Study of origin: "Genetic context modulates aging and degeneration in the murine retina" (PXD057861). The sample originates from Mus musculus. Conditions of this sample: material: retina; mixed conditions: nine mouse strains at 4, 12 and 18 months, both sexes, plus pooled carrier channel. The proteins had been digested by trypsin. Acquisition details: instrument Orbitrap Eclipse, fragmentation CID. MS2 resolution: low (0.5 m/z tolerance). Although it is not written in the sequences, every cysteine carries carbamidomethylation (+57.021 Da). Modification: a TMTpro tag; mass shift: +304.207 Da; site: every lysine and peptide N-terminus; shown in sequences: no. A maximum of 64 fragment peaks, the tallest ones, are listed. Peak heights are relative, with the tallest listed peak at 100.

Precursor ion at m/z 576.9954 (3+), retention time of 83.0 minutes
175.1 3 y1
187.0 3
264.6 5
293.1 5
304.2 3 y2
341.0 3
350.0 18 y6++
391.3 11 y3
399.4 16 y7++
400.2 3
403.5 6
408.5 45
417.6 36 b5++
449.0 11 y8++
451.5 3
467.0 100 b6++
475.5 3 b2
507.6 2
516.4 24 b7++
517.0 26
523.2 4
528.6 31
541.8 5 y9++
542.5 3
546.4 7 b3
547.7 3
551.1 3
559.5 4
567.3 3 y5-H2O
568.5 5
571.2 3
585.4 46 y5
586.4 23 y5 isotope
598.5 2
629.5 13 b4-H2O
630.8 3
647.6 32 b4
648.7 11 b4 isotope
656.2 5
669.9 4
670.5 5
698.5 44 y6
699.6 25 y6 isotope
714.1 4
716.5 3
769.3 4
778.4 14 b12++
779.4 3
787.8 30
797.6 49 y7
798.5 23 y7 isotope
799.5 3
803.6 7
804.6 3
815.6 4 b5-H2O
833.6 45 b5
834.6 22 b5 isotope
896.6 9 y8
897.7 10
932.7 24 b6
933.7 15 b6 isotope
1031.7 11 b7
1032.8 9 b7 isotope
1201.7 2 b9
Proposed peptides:
- LGATWVVLGHSER (prob. 99%)
Molecular formula: C72[13C]7H126N20[15N]2O21 | Calculated monoisotopic mass: 1727.9643 Da | Explained intensity: 73% | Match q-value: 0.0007 | Protein: Triosephosphate isomerase (Tpi1, P17751) | Location: 87-99 | Measured neutral mass: 1727.964 Da | Specificity: one end was not made by the enzyme | Order not shown by the fragments: L1-G2